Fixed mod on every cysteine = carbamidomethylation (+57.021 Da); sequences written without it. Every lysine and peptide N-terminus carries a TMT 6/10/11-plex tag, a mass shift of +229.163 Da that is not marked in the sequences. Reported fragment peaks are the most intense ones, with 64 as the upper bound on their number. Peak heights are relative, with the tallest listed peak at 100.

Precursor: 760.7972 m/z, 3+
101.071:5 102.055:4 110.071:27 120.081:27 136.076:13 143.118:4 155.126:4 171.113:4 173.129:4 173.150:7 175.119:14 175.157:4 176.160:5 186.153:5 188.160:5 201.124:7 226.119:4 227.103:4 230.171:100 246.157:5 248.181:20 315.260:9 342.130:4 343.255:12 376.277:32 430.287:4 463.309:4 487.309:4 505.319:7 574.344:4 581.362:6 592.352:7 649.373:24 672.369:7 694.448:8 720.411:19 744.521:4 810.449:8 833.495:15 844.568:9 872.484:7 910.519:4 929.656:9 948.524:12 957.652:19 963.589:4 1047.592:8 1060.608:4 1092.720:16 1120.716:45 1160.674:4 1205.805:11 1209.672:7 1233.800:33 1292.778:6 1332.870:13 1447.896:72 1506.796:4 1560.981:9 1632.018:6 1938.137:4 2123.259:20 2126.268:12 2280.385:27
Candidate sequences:
1. LSGKLYLVDLAGSEK | 99%
Modifications: only the fixed ones; Calculated monoisotopic mass: 2279.3709 Da; Backbone bonds with an ion: 14 of 14
Marked peaks: 102.055 imm. E; 136.076 imm. Y; 230.171 whole tag; 315.260 a1; 343.255 b1; 376.277 y1; 430.287 b2; 487.309 b3; 505.319 y2; 574.344 y3-H2O; 592.352 y3; 649.373 y4; 720.411 y5; 833.495 y6; 844.568 b4; 929.656 a5; 948.524 y7; 957.652 b5; 1047.592 y8; 1092.720 a6; 1120.716 b6; 1160.674 y9; 1205.805 a7; 1233.800 b7; 1332.870 b8; 1447.896 b9; 1560.981 b10; 1632.018 b11; 1938.137 y14; 2280.385 precursor

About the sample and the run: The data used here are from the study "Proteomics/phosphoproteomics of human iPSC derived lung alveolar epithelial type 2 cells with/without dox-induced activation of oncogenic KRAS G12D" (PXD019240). Sample organism: Homo sapiens. Recorded for this sample: strain: iPSC line with NKX2-1 GFP and SFTPC tdTomato reporters; material: iPSC-derived alveolar epithelial type 2 cells; genotype: doxycycline-inducible KRAS G12D in AAVS1; extract: whole proteome; tmt mix: doxycycline vs vehicle. Digestion of the proteins employed trypsin. Instrument = Q Exactive HF-X. Fragment m/z values are singly charged equivalents where a charge could be assigned, and as recorded otherwise.